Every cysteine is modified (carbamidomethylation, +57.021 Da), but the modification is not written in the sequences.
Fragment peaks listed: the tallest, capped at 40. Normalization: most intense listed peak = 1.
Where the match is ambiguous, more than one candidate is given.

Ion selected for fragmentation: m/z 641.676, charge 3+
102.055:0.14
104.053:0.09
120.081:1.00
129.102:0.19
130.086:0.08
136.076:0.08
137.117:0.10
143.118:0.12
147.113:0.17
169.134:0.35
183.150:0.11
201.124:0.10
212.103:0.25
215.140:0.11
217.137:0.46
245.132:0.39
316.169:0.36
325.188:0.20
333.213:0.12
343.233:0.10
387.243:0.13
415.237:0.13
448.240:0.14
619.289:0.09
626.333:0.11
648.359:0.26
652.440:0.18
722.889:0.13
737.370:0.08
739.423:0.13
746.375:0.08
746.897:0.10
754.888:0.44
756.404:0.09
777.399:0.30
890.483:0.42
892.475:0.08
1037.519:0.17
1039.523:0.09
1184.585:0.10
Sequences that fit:
#1 LMAVPNLFM(ox)LETVDSVK	high
PTMs: oxidation on M9 | Calculated monoisotopic mass: 1921.9893 Da
Peak identities:
102.055	E immonium
104.053	M immonium
120.081	F immonium
129.102	y1-H2O
130.086	y1-NH3
147.113	y1
201.124	int. TV
212.103	int. PN
217.137	a2
245.132	b2
316.169	b3
325.188	int. PNL
333.213	y3
387.243	a4
415.237	b4
448.240	y4
619.289	int. PNLFM(ox)
626.333	b6
648.359	y6
722.889	y13-CH4SO++
739.423	b7
746.375	y13-NH3++
754.888	y13++
777.399	y7
890.483	y8
1037.519	y9
1184.585	y10

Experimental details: The biological source of the sample is Homo sapiens. Recorded for this sample: material: breast tumour tissue (FFPE) spiked with super-SILAC mix. Proteolytic enzyme: trypsin. Which fragmentation method? HCD.